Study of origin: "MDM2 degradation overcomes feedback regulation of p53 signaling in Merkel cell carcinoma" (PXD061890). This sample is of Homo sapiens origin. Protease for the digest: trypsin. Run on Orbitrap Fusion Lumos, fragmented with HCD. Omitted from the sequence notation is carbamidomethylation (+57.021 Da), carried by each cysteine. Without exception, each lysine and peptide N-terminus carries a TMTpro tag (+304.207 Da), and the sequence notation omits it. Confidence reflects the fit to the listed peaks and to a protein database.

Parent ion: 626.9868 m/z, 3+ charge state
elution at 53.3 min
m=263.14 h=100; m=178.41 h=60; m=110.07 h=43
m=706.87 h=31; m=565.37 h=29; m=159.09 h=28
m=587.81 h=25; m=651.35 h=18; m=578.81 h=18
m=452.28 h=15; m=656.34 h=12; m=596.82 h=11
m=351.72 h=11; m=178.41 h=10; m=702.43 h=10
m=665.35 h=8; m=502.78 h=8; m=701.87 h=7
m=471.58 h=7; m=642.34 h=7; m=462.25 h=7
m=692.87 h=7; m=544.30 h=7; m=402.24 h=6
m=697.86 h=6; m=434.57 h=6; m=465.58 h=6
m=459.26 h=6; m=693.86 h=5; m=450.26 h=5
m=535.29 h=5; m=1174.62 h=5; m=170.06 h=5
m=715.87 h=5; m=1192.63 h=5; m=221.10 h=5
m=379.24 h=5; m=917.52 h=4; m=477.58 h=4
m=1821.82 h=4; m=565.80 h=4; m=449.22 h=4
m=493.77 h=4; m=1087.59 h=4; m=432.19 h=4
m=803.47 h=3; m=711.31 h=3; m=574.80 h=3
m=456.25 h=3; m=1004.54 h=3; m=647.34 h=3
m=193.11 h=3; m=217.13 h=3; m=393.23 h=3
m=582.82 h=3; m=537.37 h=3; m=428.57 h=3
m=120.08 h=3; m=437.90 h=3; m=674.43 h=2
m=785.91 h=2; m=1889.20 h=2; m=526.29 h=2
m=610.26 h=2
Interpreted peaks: 110.07 [immonium H]; 120.08 [immonium F]; 159.09 [immonium W]; 263.14 [y2]; 351.72 [b3++]; 393.23 [b4-H2O++]; 402.24 [b4++]; 449.22 [y3]; 450.26 [b5-H2O++]; 452.28 [b1]; 459.26 [b5++]; 493.77 [b6-H2O++]; 502.78 [b6++]; 537.37 [a2]; 544.30 [b7-H2O++]; 565.37 [b2]; 587.81 [b8-H2O++]; 596.82 [b8++]; 656.34 [b9-H2O++]; 665.35 [b9++]; 674.43 [a3]; 702.43 [b3]; 706.87 [b10-H2O++]; 715.87 [b10++]; 803.47 [b4]; 917.52 [b5]; 1004.54 [b6]; 1087.59 [b7-H2O]; 1174.62 [b8-H2O]; 1192.63 [b8]
Call: FLHTNSTSHTWPF [0.99]
Modifications: only the fixed ones
Molecular formula: C82[13C]7H124N20[15N]2O23
Calculated mass: 1877.9385 Da
Bonds covered: 10 of 12
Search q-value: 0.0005
Protein match: MORC family CW-type zinc finger protein 3 (MORC3, Q14149)
Location: 18-30
Precursor neutral mass: 1877.939 Da
Order not shown by the fragments: T7-S8, P12-F13